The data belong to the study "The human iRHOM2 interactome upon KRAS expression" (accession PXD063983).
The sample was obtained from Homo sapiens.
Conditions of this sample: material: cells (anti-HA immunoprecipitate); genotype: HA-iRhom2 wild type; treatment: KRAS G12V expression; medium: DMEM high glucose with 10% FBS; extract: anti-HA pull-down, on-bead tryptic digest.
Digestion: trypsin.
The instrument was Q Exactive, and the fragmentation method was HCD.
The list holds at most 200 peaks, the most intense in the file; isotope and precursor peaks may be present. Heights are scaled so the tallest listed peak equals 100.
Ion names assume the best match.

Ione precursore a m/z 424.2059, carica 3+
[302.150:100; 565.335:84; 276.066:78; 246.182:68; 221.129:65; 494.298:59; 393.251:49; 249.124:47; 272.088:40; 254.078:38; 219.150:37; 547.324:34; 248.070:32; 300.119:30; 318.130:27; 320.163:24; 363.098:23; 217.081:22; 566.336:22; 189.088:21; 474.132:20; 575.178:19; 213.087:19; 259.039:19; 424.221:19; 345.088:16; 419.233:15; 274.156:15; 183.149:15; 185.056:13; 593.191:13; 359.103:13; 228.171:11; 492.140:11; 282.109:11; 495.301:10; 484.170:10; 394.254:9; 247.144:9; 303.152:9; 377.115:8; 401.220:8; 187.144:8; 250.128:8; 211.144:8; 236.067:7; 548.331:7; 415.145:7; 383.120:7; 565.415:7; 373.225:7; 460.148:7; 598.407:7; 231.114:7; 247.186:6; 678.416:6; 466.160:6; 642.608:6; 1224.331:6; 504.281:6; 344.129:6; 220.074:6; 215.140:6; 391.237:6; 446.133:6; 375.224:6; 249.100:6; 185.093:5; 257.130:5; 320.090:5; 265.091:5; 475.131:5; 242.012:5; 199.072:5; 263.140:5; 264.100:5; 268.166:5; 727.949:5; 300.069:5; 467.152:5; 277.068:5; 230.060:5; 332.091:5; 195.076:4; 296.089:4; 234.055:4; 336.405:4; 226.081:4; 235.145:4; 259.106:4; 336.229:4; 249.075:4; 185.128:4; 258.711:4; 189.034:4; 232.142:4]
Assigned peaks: y2+ (246.182) | y3+ (393.251) | y4+ (494.298) | y5+ (565.335) | y6+ (678.416) | b2+ (276.066) | b3+ (363.098) | b4+ (492.140) | b5+ (593.191) | y2-H2O+ (228.171) | y5-H2O+ (547.324) | b3-H2O+ (345.088) | b4-H2O+ (474.132) | b5-H2O+ (575.178) | a2+ (248.070) | SET-H2O internal (300.119) | ATF-H2O internal (302.150) | SET internal (318.130) | ATF internal (320.163) | C[Carbamidomethyl]SE-H2O internal (359.103) | C[Carbamidomethyl]SE internal (377.115) | ATFV internal (419.233) | y2+ isotope (247.186) | a2+ isotope (249.075) | b2+ isotope (277.068) | ATF-H2O internal isotope (303.152) | y3+ isotope (394.254) | b4-H2O+ isotope (475.131) | y4+ isotope (495.301) | y5-H2O+ isotope (548.331) | y5+ isotope (566.336)
Peptide: DC[Carbamidomethyl]SETLATFVK [99%]
Chemical formula: C54H87N13O20S
Monoisotopic mass: 1269.5911 Da
Precursor mass error: +3.7 ppm
Backbone bonds with an ion: 8 of 10
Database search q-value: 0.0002
Protein match: Inactive rhomboid protein 2 (RHBDF2, Q6PJF5)
Residues: 515-525
Protein's organism: Homo sapiens
Residues the ladder does not order: D1-C2, V10-K11